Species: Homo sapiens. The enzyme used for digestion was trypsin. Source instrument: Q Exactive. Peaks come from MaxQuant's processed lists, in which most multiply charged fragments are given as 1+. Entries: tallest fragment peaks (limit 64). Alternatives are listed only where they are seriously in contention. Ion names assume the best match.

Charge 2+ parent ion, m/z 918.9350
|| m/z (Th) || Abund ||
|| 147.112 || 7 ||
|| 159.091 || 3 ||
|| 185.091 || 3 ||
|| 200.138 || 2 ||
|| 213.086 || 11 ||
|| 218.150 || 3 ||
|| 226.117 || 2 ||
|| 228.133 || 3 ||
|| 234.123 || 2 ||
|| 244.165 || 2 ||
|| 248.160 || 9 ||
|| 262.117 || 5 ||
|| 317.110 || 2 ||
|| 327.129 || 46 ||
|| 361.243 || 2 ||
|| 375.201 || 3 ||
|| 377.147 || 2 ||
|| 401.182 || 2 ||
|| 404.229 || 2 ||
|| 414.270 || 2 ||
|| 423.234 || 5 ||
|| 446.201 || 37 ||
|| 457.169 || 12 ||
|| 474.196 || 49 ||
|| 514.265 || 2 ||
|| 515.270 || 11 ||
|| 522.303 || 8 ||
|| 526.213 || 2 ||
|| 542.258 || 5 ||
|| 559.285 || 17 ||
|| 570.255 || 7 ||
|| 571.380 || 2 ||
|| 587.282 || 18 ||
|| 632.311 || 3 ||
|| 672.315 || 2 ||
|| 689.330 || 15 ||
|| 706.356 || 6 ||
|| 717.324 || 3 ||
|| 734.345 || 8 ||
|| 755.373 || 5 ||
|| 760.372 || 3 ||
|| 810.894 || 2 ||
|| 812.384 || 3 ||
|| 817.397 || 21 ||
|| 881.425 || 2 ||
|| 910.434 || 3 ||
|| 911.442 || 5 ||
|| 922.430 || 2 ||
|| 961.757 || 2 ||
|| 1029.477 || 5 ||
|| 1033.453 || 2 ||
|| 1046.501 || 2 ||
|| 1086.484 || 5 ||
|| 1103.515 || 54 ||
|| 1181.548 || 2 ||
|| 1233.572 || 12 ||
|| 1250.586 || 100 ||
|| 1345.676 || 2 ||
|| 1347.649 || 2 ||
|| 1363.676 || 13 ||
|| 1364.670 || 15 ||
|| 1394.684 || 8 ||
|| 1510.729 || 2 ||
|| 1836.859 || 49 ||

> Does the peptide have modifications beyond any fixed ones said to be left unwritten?
Nope.

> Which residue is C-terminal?
K = lysine.

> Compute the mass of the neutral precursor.
Evaluating 2 × (m/z − 1.00728) gives 1835.855 Da.

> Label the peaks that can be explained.
- 147.11: y1+
- 159.09: immonium W
- 185.09: a2+
- 200.14: y2-H2O+
- 213.09: b2+
- 218.15: y2+
- 234.12: int(NF-CO)
- 262.12: int(NF)
- 327.13: b3+
- 375.20: int(NFI)
- 377.15: int(DNF)
- 404.23: y3+
- 446.20: a4+
- 457.17: b4-NH3+
- 474.20: b4+
- 559.29: a5+
- 570.26: b5-NH3+
- 587.28: b5+
- 632.31: y5+
- 672.32: y6-NH3+
- 689.33: y6+
- 706.36: a6+
- 717.32: b6-NH3+
- 734.35: b6+
- 760.37: y7+
- 817.40: y8+
- 910.43: prec-NH3++
- 1029.48: y10-NH3+
- 1046.50: y10+
- 1086.48: y11-NH3+
- 1103.52: y11+
- 1233.57: y12-NH3+
- 1250.59: y12+
- 1345.68: y13-H2O+
- 1363.68: y13+
- 1364.67: y13+ isotope
- 1510.73: y14+
- 1836.86: prec+

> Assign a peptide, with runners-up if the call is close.
PDNFIFGQTGAGNNWAK - very strong, 99%

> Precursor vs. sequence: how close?
Calc. m/z 918.9368, error -2.0 ppm.

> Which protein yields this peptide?
Tubulin beta-6 chain (TUBB6, Q9BUF5), residues 87 to 103.

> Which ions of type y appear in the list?
y1, y2, y3, y5, y6, y7, y8, y10, y11, y12, y13 and y14.

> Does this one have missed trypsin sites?
No, none.